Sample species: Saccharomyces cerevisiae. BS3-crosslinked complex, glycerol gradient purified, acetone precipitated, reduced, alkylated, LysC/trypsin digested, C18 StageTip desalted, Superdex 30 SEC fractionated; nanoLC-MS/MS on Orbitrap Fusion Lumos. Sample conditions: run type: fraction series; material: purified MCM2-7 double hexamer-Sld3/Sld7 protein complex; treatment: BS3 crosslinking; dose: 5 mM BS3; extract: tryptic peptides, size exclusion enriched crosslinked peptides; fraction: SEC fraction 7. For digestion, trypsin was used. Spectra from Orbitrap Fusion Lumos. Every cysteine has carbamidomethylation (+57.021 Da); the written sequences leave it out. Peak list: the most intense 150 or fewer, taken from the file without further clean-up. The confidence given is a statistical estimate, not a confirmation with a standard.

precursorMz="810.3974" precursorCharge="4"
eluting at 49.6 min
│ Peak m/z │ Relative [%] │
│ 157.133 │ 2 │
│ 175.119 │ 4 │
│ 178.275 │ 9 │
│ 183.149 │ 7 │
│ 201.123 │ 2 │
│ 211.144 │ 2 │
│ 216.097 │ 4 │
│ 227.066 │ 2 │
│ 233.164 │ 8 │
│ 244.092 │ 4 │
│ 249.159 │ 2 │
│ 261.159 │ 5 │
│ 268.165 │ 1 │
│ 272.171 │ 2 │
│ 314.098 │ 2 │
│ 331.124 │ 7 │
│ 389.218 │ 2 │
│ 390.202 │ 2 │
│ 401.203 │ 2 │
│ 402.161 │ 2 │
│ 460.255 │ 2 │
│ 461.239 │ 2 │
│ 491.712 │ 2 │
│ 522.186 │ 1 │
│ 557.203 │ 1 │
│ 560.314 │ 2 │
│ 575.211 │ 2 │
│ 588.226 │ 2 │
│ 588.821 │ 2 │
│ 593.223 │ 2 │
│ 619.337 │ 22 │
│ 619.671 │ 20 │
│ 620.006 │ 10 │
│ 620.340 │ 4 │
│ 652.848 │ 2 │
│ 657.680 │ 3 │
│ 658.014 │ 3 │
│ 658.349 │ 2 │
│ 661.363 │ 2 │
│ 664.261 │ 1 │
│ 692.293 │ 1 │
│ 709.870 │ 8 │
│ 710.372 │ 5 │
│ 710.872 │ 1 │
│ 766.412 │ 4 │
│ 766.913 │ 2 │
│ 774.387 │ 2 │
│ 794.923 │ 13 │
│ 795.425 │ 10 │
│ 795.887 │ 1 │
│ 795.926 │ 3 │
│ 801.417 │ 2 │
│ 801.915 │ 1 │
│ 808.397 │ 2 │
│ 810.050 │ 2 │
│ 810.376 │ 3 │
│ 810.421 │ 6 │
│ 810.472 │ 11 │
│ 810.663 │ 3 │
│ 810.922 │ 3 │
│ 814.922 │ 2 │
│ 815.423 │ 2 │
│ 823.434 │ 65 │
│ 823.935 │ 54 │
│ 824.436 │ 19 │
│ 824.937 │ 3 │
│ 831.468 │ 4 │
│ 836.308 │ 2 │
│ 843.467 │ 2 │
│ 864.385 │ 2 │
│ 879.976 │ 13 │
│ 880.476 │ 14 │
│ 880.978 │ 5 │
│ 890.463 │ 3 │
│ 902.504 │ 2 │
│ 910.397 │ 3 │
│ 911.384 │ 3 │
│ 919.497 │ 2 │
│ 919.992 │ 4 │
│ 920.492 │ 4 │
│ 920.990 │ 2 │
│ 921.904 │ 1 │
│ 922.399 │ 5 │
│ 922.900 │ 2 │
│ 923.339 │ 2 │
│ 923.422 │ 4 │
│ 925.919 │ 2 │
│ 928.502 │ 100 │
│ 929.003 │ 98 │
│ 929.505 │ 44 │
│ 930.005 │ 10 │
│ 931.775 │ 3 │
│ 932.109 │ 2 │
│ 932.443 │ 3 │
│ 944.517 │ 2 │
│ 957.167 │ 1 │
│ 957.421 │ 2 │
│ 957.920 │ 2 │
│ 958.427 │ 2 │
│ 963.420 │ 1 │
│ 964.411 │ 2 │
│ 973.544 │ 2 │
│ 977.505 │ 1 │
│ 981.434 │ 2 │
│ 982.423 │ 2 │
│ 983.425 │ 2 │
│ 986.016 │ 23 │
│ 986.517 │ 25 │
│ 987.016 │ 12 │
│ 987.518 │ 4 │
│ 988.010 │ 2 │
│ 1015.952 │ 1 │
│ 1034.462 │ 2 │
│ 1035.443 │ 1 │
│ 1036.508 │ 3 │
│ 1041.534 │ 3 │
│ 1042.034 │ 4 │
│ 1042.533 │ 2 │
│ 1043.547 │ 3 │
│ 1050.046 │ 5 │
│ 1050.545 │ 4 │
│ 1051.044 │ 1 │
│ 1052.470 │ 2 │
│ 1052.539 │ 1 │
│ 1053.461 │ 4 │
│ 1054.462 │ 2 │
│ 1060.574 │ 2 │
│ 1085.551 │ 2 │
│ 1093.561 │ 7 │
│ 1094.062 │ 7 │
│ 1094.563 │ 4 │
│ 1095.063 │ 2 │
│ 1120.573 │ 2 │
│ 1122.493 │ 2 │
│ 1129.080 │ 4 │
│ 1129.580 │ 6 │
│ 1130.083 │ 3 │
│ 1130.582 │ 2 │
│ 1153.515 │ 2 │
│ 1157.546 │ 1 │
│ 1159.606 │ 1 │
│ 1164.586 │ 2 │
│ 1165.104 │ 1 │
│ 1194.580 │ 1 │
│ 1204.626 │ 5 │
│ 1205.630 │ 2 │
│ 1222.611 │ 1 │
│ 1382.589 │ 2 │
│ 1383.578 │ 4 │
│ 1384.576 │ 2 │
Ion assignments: 175.119: y1 | 588.821: y11(2+) | 652.848: y12(2+) | 709.870: y13(2+) | 766.412: y14(2+) | 794.923: y15(2+) | 823.434: y16(2+) | 879.976: y17(2+) | 928.502: y18(2+) | 619.337: y18(3+) | 986.016: y19(2+) | 657.680: y19(3+) | 1050.046: y20(2+) | 1093.561: y21(2+) | 1129.080: y22(2+) | 261.159: b2 | 389.218: b3 | 460.255: b4 | 910.397: b8 | 981.434: b9 | 1052.470: b10 | 1382.589: b13 | 843.467: y7-NH3 | 944.517: y8-NH3 | 1159.606: y11-NH3 | 814.922: y16-NH3(2+) | 919.497: y18-H2O(2+) | 919.992: y18-NH3(2+) | 977.505: y19-NH3(2+) | 1041.534: y20-NH3(2+) | 1120.573: y22-NH3(2+) | 963.420: b9-H2O | 964.411: b9-NH3 | 1034.462: b10-H2O | 1035.443: b10-NH3 | 233.164: a2 | 183.149: internal-PI-CO | 201.123: internal-SL | 211.144: internal-PI | 216.097: internal-SQ | 244.092: internal-QD | 268.165: internal-PIG | 331.124: internal-SQD | 402.161: internal-ASQD | 619.671: y18(3+) 13C | 620.006: y18(3+) 13C2 | 620.340: y18(3+) 13C3 | 658.014: y19(3+) 13C | 658.349: y19(3+) 13C2 | 710.372: y13(2+) 13C | 710.872: y13(2+) 13C2 | 766.913: y14(2+) 13C | 795.425: y15(2+) 13C | 795.926: y15(2+) 13C2 | 815.423: y16-NH3(2+) 13C | 823.935: y16(2+) 13C | 824.436: y16(2+) 13C2 | 824.937: y16(2+) 13C3 | 880.476: y17(2+) 13C | 880.978: y17(2+) 13C2 | 920.492: y18-NH3(2+) 13C | 920.990: y18-NH3(2+) 13C2 | 929.003: y18(2+) 13C | 929.505: y18(2+) 13C2 | 930.005: y18(2+) 13C3 | 986.517: y19(2+) 13C | 987.016: y19(2+) 13C2 | 987.518: y19(2+) 13C3 | 1042.034: y20-NH3(2+) 13C | 1042.533: y20-NH3(2+) 13C2 | 1050.545: y20(2+) 13C | 1051.044: y20(2+) 13C2 | 1094.062: y21(2+) 13C | 1094.563: y21(2+) 13C2 | 1095.063: y21(2+) 13C3 | 1129.580: y22(2+) 13C | 1130.083: y22(2+) 13C2 | 1130.582: y22(2+) 13C3
First choice: LFQASTM(ox)DAASQDPIGGLNQASGTSLSEIRR with an M+1 precursor
Estimated confidence: weak, 50%
Next best: LFQ(deam)ASTM(ox)DAASQDPIGGLNQASGTSLSEIRR (very weak, 35%)
The extra dalton could be deamidation or an isotope peak.
Source protein: Minichromosome maintenance protein 5 (MCM5, P29496)
Residues: 683-713
Protein's organism: Saccharomyces cerevisiae
Precursor neutral mass: 3237.560 Da (M+1 peak)